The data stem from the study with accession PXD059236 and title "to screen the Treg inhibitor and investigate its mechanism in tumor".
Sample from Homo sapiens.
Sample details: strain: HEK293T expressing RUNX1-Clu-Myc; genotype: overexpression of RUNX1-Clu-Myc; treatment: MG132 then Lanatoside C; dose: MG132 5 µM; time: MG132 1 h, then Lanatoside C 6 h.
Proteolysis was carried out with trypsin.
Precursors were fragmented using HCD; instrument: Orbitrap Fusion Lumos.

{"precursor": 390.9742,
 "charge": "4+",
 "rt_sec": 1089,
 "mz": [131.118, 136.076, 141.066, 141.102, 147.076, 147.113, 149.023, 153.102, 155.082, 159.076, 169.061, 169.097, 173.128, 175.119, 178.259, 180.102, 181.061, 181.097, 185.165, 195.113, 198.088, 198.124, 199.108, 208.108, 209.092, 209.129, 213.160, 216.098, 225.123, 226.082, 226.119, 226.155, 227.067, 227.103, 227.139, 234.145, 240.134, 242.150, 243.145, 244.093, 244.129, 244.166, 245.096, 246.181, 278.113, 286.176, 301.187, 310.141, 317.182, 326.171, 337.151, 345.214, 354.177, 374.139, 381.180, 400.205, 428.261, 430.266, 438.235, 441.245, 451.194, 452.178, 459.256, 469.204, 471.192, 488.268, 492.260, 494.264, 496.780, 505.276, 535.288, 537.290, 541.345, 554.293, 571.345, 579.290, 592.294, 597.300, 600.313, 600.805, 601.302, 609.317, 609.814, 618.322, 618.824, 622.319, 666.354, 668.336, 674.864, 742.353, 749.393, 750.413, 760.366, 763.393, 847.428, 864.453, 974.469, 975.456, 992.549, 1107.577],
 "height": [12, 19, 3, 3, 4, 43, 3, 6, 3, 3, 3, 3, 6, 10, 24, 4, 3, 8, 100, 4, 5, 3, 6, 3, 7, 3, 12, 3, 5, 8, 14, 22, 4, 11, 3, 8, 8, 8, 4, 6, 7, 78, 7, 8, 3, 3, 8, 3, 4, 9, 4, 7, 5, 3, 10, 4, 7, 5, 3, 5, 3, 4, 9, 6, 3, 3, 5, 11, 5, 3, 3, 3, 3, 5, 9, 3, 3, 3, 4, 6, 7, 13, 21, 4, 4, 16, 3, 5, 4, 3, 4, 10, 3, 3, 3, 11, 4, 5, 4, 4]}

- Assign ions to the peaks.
  185.17 → a(2)
244.17 → y(2)
147.11 → y(1)
226.16 → y(2)-H2O
609.81 → y(10)-NH3²⁺
136.08 → imm Y
622.32 → y(5)
609.32 → y(10)-H2O²⁺
213.16 → b(2)
864.45 → y(7)
750.41 → y(6)
459.26 → y(4)
181.10 → TP-H2O internal
242.15 → IQ internal
345.21 → y(3)
244.13 → DK internal
244.09 → QD internal
199.11 → TP internal
496.78 → y(8)²⁺
198.09 → NT-H2O internal
441.25 → y(4)-H2O
554.29 → y(9)²⁺
1107.58 → y(9)
243.15 → KN internal
618.82 → y(10)²⁺ isotope
674.86 → y(11)²⁺
992.55 → y(8)
618.32 → y(10)²⁺
216.10 → NT internal
278.11 → YN internal
666.35 → y(11)-NH3²⁺
847.43 → y(7)-NH3
227.14 → y(2)-NH3
488.27 → y(8)-NH3²⁺

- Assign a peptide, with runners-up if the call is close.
  LVIQDKNKYNTPK [0.99]

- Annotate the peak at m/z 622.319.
  mz=622.319; ion=y(5); description=the last 5 residues (YNTPK), charge 1+

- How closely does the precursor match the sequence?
  The mass error is +0.4 ppm, as the calculated m/z is 390.9741.

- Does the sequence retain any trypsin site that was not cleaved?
  Missed cleavage count: 2; located after K6 and K8.

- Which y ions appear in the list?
  y1, y2, y3, y4, y5, y6, y7, y8, y9, y10 and y11.